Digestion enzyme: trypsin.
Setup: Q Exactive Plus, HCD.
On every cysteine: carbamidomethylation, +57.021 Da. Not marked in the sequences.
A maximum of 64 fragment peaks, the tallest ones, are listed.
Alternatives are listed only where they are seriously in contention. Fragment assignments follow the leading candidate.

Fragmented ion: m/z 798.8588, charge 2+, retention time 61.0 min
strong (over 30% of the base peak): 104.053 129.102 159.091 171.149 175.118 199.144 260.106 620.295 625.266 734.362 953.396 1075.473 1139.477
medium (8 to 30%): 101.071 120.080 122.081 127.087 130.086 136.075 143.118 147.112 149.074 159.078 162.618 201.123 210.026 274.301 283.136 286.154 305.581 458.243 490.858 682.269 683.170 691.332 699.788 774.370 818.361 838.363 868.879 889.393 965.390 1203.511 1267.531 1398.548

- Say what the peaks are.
  imm. Q at 101.071, imm. M at 104.053, imm. W at 159.091, a2 at 171.149, y1 at 175.118, b2 at 199.144, int(MQ) at 260.106, b4 at 458.243, y6 at 620.295, y11-H2O 2+ at 625.266, y7 at 691.332, y12 2+ at 699.788, y8-CH4SO at 774.370, y8 at 838.363, y9-CH4SO at 889.393, y9 at 953.396, y10-CH4SO at 1075.473, y10 at 1139.477, y11 at 1267.531

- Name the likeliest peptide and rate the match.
  VVMQWDM[Oxidation]ASSEAAR
Chance of being right: 99%

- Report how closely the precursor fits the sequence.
  The expected m/z is 798.8609, making the error -2.6 ppm.

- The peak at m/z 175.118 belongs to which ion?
  m/z 175.118 represents y1, namely the last residue (R), charge 1+.

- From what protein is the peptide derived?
  Exocyst subunit Exo70 family protein (AXG93_2423s1120, A0A176VR95), residues 129 to 142 (not unique: other genes encoding it, 1).

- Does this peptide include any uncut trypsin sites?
  No, none.